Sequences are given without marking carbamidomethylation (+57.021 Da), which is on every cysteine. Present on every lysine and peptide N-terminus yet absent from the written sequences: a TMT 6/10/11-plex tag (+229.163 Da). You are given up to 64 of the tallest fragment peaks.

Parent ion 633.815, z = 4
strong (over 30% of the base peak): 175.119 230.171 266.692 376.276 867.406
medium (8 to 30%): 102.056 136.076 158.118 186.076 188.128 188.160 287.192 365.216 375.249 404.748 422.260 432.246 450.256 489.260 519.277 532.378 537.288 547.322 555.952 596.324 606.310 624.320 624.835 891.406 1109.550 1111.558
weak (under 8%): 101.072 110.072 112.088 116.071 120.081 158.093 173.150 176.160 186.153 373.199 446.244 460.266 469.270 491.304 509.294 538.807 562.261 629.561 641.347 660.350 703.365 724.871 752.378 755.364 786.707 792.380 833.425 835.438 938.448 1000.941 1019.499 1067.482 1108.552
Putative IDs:
1) GYSSQDAEEQDREFEKR 0.99
Elemental formula: C101[13C]8H168N28[15N]2O39 | Calculated monoisotopic mass: 2531.2294 Da | Matched intensity: 72% | Cleavages seen: 14 of 16 | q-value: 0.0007 | Stretches of unproven order: Q10-D11, F14-E15
Assigned peaks: 230.171: tag ion, 266.692: y2++, 175.119: y1+, 867.406: b6+, 365.216: y6+++, 136.076: immonium Y, 537.288: b3+, 450.256: b2+, 555.952: y11+++, 404.748: y4++, 624.320: b4+, 287.192: b1+, 519.277: b3-H2O+, 606.310: b4-H2O+, 422.260: a2+, 596.324: y7-NH3++, 547.322: y6++, 489.260: y9+++, 432.246: b2-H2O+, 102.056: immonium E, 532.378: y2+, 112.088: immonium R-NH3, 446.244: y8+++, 101.072: immonium Q, 660.350: y8-NH3++, 469.270: y5++, 509.294: a3+, 724.871: y9-NH3++, 538.807: y6-NH3++, 833.425: y11++, 158.093: y1-NH3+, 938.448: b7+, 120.081: immonium F, 752.378: b5+, 460.266: y5-H2O++, 786.707: b16+++, 1067.482: b8+, 1000.941: b15++, 562.261: internal REFE, 629.561: parent-NH3++++

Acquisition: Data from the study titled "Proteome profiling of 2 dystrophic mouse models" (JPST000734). Taxonomy: Mus musculus. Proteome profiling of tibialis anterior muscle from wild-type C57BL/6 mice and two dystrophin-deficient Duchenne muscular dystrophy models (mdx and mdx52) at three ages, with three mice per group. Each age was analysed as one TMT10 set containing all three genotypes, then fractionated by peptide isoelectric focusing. Experimental condition: strain: C57BL/6 background; material: tibialis anterior muscle; health: mixed: healthy and Duchenne muscular dystrophy models; time: 80 weeks of age; multiplexed genotypes: wild type, mdx, mdx52 (3 mice each); fraction: IEF fraction 43. The proteins had been digested by trypsin. Acquired on Q Exactive with HCD.